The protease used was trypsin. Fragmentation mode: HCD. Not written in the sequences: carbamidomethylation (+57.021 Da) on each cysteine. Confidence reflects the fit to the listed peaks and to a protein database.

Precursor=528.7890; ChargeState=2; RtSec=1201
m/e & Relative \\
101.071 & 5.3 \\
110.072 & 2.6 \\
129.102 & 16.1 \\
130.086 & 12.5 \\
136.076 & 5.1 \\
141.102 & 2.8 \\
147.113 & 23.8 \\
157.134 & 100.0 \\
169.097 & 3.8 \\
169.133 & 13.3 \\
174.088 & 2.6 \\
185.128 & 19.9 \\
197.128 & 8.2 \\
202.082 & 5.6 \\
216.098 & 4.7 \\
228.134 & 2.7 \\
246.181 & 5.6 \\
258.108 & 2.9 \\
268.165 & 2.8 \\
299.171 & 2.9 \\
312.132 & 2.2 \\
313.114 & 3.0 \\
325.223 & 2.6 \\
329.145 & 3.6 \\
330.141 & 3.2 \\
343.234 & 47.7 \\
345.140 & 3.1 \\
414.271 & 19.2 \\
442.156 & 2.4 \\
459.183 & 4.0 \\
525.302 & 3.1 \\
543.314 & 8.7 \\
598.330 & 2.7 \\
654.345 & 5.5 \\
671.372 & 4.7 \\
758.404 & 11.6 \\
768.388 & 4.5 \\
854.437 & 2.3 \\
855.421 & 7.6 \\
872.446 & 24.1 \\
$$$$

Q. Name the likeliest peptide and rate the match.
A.
  AINSQEAPVK (confidence 99%)

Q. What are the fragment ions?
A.
  101.071 immonium Q
  129.102 y1-H2O
  130.086 y1-NH3
  141.102 AP-CO internal
  147.113 y1
  157.134 a2
  169.097 AP internal
  169.133 PV-CO internal
  174.088 NS-CO internal
  185.128 b2
  197.128 PV internal
  202.082 NS internal
  216.098 SQ internal
  228.134 IN internal
  246.181 y2
  258.108 QE internal
  268.165 APV internal
  299.171 b3
  312.132 NSQ-H2O internal
  325.223 y3-H2O
  329.145 QEA internal
  330.141 NSQ internal
  343.234 y3
  345.140 SQE internal
  414.271 y4
  459.183 NSQE internal
  525.302 y5-H2O
  543.314 y5
  654.345 y6-NH3
  671.372 y6
  758.404 y7
  854.437 y8-H2O
  855.421 y8-NH3
  872.446 y8